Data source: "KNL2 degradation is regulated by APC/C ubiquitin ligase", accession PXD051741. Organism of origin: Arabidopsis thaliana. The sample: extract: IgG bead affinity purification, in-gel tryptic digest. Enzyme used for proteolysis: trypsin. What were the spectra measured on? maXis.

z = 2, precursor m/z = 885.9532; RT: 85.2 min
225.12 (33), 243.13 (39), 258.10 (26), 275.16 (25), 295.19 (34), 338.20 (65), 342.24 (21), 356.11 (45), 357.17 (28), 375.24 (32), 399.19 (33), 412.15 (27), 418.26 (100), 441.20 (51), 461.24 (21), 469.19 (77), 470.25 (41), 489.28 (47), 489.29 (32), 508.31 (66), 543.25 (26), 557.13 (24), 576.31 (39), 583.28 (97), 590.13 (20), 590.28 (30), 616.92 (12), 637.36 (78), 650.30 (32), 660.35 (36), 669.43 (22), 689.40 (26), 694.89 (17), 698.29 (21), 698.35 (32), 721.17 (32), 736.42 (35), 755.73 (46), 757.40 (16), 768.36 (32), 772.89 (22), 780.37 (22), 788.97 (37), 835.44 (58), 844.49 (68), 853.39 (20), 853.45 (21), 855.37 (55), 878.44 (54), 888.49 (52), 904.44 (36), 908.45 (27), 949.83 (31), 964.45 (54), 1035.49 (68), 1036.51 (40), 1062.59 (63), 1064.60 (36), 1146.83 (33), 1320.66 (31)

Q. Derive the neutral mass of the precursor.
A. The expression (m/z − 1.00728) × 2 evaluates to 1769.892 Da.

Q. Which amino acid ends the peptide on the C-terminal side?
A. R, arginine.

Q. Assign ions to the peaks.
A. 225.12 b2; 338.20 b3; 375.24 y3; 489.28 y4; 508.31 b5; 576.31 y5; 637.36 b6; 689.40 y6; 736.42 b7; 964.45 y8; 1035.49 y9

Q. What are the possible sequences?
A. [Gln->pyro-Glu]-QLLIGEVADC[Carbamidomethyl]LSNLSR (0.99)

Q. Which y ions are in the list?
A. y3, y4, y5, y6, y8 and y9.

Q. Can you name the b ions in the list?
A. b2, b3, b5, b6 and b7.

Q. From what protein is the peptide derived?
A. Ubiquitin-like domain-containing protein (C24_LOCUS23158, A0A5S9Y728), residues 305 to 320; the same sequence is also encoded elsewhere (other genes: 1).